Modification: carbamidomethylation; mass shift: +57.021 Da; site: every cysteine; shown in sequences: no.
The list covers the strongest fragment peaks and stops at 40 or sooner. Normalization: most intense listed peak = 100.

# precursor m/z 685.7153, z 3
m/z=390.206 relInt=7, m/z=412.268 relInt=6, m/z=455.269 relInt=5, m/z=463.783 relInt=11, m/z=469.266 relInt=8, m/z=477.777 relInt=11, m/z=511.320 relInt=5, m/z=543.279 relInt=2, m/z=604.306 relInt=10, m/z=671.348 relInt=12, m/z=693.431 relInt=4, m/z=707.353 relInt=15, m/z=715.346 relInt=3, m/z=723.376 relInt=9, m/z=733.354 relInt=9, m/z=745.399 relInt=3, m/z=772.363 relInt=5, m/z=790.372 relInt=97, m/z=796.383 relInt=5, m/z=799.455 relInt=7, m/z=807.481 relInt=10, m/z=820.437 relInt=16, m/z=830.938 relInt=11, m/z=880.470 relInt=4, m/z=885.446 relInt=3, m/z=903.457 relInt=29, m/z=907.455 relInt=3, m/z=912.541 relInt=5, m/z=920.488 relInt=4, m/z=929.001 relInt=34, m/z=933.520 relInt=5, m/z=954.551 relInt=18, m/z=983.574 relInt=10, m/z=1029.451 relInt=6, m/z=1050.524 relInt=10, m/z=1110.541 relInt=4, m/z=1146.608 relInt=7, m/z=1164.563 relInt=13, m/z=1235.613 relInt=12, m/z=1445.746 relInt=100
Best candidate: VVPVSKPLANFIGENEVSR
Confidence in the match: 0.99
Modified residues: none
Molecular formula: C92H151N25O28
Share of listed intensity explained: 66%
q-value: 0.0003
Source protein: (thale cress) hypothetical protein (At2g35605, A0A178VYP2)
Protein's organism: Arabidopsis thaliana
Observed mass: 2054.124 Da
Order not fixed by the main ion series: S5-K6, P7-L8, N15-R19
Peak labels:
* 1445.746 = y13
* 790.372 = y7
* 929.001 = y17(2+)
* 903.457 = y8
* 1164.563 = y10
* 1235.613 = y11
* 830.938 = y15(2+)
* 1050.524 = y9
* 604.306 = y5
* 723.376 = y13(2+)
* 733.354 = y6
* 772.363 = y7-H2O
* 880.470 = y16(2+)
* 920.488 = y17-NH3(2+)
* 885.446 = y8-H2O
* 715.346 = y6-H2O

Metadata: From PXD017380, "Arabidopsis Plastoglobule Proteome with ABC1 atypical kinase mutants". The biological source of the sample is Arabidopsis thaliana. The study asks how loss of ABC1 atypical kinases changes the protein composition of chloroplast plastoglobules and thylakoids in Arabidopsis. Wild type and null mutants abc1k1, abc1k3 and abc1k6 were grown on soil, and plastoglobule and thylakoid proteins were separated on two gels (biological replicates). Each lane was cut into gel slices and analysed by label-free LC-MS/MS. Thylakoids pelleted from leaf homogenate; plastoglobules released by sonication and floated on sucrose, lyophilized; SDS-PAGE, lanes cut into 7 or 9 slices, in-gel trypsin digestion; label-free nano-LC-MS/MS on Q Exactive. Protease: trypsin. These spectra were measured on Q Exactive.